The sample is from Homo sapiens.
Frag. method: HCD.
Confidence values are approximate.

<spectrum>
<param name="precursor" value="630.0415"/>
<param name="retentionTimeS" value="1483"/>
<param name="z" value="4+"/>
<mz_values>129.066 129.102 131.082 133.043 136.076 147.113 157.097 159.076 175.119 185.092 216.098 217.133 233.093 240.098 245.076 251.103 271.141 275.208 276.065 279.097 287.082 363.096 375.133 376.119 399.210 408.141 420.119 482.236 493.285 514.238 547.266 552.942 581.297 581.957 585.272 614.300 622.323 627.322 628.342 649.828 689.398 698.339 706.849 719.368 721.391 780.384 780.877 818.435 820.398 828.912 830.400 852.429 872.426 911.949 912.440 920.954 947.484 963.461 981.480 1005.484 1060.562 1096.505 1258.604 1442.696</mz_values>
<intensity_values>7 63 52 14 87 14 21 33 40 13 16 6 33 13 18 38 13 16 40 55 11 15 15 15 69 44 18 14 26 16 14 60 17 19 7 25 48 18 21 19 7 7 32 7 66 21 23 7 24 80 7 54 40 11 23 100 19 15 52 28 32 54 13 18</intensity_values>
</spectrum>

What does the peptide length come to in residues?
Its length is 23 residues.

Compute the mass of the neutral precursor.
Computed: 2516.137 Da. Method: (m/z − 1.00728) × 4.

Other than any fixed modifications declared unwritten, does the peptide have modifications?
Yes. To be listed: carbamidomethylation on C5.

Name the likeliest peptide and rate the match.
{"SAGSC(cam)DVPSPFNHRPGSHLDSHR": "99%"}

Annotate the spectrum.
y1 (175.119); y3 (399.210); y4 (514.238); y5 (627.322); y9 (1005.484); y10++ (581.297); y11++ (649.828); y12++ (706.849); y13++ (780.384); y14++ (828.912); y14+++ (552.942); y15++ (872.426); y15+++ (581.957); y16++ (920.954); y16+++ (614.300); b2 (159.076); b3 (216.098); y12-NH3++ (698.339); y14-NH3++ (820.398); y16-H2O++ (911.949); y16-NH3++ (912.440); a2 (131.082); int. AG (129.066); int. PS-CO (157.097); int. PS (185.092); int. C(cam)D (276.065); int. SC(cam)D (363.096); int. C(cam)DV (375.133); int. GSC(cam)D (420.119); C(cam) immonium (133.043)

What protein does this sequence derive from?
Drebrin (DBN1, Q16643), residues 304 to 326.